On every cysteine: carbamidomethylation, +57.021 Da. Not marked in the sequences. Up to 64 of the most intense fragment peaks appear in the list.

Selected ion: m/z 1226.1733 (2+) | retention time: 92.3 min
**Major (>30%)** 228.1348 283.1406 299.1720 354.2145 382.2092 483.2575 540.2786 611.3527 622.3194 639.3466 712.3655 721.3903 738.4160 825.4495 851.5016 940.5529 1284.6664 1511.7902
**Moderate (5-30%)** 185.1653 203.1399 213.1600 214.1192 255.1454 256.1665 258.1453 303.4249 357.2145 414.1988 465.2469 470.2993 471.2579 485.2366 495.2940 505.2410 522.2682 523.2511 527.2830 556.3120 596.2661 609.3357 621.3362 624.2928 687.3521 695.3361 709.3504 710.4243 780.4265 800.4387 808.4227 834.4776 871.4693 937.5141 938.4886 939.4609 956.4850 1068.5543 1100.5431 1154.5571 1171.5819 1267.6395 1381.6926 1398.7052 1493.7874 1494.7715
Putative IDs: {"VQALDNALMSQLNIPANVTGVVIA": "very likely"}
Mods: none
Calculated mass: 2450.3203 Da
Precursor error: +4.8 ppm
Intensity explained: 50%
Cleavages seen: 11 of 23
Measured neutral mass: 2450.332 Da
Peptide ends: one end was not made by the enzyme
Peak labels:
m/z 382.2092: internal-PANV
m/z 283.1406: internal-PAN
m/z 1511.7902: b14
m/z 540.2786: internal-PANVTG
m/z 299.1720: b3
m/z 483.2575: internal-PANVT
m/z 1284.6664: b12
m/z 940.5529: y10
m/z 825.4495: b8
m/z 712.3655: b7
m/z 228.1348: b2
m/z 808.4227: b8-NH3
m/z 357.2145: internal-VTGV
m/z 1494.7715: b14-NH3
m/z 695.3361: b7-NH3
m/z 1398.7052: b13
m/z 956.4850: b9
m/z 258.1453: internal-VTG
m/z 1171.5819: b11
m/z 939.4609: b9-NH3
m/z 256.1665: internal-GVV
m/z 414.1988: internal-ALDN
m/z 527.2830: b5
m/z 938.4886: b9-H2O
m/z 1493.7874: b14-H2O
m/z 1267.6395: b12-NH3
m/z 1381.6926: b13-NH3
m/z 203.1399: y2
m/z 1154.5571: b11-NH3

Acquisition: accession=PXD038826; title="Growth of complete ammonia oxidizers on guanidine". Organism: Candidatus Nitrospira inopinata. The digesting enzyme was trypsin. Setup: Q Exactive HF, HCD.